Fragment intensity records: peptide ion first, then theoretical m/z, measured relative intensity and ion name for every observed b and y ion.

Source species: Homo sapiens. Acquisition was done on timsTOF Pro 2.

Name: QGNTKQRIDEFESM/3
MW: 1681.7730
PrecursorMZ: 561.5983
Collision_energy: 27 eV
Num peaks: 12
237.090 328 y2
513.201 100 y4
521.275 131 b9²⁺
585.797 220 b10²⁺
659.331 252 b11²⁺
692.332 126 y11²⁺
723.852 910 b12²⁺
749.354 121 y12²⁺
767.368 999 b13²⁺
777.865 218 y13²⁺
926.517 150 b8
1170.586 150 b10

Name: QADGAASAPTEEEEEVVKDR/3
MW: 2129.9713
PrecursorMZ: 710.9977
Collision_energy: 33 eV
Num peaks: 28
315.130 214 b3
372.151 200 b4
373.214 361 y6²⁺
418.241 162 y3
437.735 347 y7²⁺
443.188 233 b5
514.226 304 b6
517.309 285 y4
566.778 266 y9²⁺
601.258 162 b7
616.378 48 y5
631.299 276 y10²⁺
672.295 133 b8
730.349 728 y12²⁺
745.420 485 y6
765.868 485 y13²⁺
809.384 804 y14²⁺
844.902 999 y15²⁺
874.463 295 y7
880.421 319 y16²⁺
908.932 633 y17²⁺
966.445 514 y18²⁺
999.438 219 b11
1001.964 271 y19²⁺
1003.505 209 y8
1132.548 209 y9
1362.638 109 y11
1459.691 224 y12

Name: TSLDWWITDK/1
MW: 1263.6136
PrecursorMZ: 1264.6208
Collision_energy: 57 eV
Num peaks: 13
363.187 466 y3
417.198 427 b4
476.271 669 y4
603.277 495 b5
662.351 485 y5
789.357 611 b6
848.430 126 y6
902.441 999 b7
963.457 97 y7
1003.488 320 b8
1076.541 97 y8
1118.515 213 b9
1163.573 136 y9

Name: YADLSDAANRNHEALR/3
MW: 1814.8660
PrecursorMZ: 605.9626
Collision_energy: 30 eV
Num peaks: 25
235.108 77 b2
350.135 169 b3
359.240 44 y3
448.246 48 y7²⁺
463.219 44 b4
488.283 46 y4
505.268 34 y8²⁺
540.786 130 y9²⁺
550.251 14 b5
576.305 242 y10²⁺
596.273 15 b11²⁺
625.342 37 y5
633.819 175 y11²⁺
664.803 26 b12²⁺
665.278 32 b6
677.335 859 y12²⁺
729.324 20 b13²⁺
733.877 379 y13²⁺
736.315 27 b7
739.385 36 y6
791.390 999 y14²⁺
807.352 11 b8
826.909 716 y15²⁺
1080.566 6 y9
1191.539 32 b11

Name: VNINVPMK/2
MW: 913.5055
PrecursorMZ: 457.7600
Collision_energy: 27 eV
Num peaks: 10
214.119 182 b2
278.153 133 y2
327.203 277 b3
375.206 594 y3
441.246 147 b4
474.274 253 y4
540.314 162 b5
588.317 187 y5
701.401 999 y6
815.444 638 y7

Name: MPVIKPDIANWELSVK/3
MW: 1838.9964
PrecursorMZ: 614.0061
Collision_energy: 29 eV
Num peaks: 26
246.181 236 y2
328.169 222 b3
333.213 282 y3
438.235 273 y7²⁺
446.297 365 y4
447.760 453 b8²⁺
483.278 240 b9²⁺
540.299 231 b10²⁺
569.348 92 b5
575.340 236 y5
633.339 120 b11²⁺
636.335 324 y11²⁺
666.401 273 b6
700.383 527 y12²⁺
756.925 282 y13²⁺
761.419 222 y6
781.428 375 b7
806.459 490 y14²⁺
854.985 999 y15²⁺
875.462 208 y7
894.512 120 b8
946.499 268 y8
965.549 250 b9
1079.592 176 b10
1271.663 204 y11
1399.758 227 y12

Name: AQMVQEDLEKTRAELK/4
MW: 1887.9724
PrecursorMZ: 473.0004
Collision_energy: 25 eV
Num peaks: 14
200.103 735 b2
430.212 537 b4
487.785 631 y8²⁺
544.327 217 y9²⁺
558.270 226 b5
601.841 933 y10²⁺
616.378 452 y5
666.362 792 y11²⁺
717.425 320 y6
730.391 603 y12²⁺
779.925 999 y13²⁺
802.340 349 b7
845.520 226 y7
1087.647 594 y9

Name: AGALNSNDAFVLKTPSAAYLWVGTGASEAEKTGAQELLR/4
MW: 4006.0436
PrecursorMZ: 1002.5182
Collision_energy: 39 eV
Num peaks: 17
313.187 257 b4
401.287 301 y3
427.230 109 b5
651.346 157 b13²⁺
743.332 48 b8
859.439 375 y17²⁺
908.974 209 y18²⁺
946.481 196 b19²⁺
1002.013 314 y19²⁺
1003.023 999 b20²⁺
1015.589 236 y9
1060.506 100 b11
1173.590 262 b12
1211.124 227 y23²⁺
1215.669 188 y11
1254.640 249 y24²⁺
1303.167 209 y25²⁺

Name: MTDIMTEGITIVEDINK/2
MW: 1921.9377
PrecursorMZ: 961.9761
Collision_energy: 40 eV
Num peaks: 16
348.122 770 b3
461.206 421 b4
489.267 614 y4
592.247 806 b5
618.309 518 y5
693.295 433 b6
717.378 578 y6
822.337 999 b7
830.462 337 y7
879.359 662 b8
931.509 650 y8
992.443 373 b9
1101.615 915 y10
1331.705 421 y12
1434.685 759 b13
1462.746 481 y13